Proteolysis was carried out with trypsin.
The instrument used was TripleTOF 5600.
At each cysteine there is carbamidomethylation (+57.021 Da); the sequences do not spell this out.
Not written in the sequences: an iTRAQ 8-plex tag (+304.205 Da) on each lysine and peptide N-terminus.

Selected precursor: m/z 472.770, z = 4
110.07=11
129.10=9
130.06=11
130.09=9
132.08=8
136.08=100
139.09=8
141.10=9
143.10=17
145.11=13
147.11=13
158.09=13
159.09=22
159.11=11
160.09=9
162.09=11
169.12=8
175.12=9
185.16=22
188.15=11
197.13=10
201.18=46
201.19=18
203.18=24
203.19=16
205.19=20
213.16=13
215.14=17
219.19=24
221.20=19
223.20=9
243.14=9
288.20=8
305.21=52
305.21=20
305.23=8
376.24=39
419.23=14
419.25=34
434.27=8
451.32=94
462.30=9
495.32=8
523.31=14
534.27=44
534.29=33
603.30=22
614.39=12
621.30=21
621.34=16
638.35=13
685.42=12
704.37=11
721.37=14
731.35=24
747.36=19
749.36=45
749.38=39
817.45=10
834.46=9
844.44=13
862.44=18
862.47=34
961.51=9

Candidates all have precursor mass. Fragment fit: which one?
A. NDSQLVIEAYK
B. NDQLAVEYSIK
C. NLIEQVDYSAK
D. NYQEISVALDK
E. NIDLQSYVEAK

A

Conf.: very high, 99%
Annotation: 451.32 y1, 614.39 y2, 685.42 y3, 419.25 b1, 534.29 b2, 621.30 b3, 749.38 b4, 862.47 b5, 961.51 b6, 603.30 b3-H2O, 844.44 b5-H2O, 834.46 a5, 136.08 imm. Y, 305.21 cleaved tag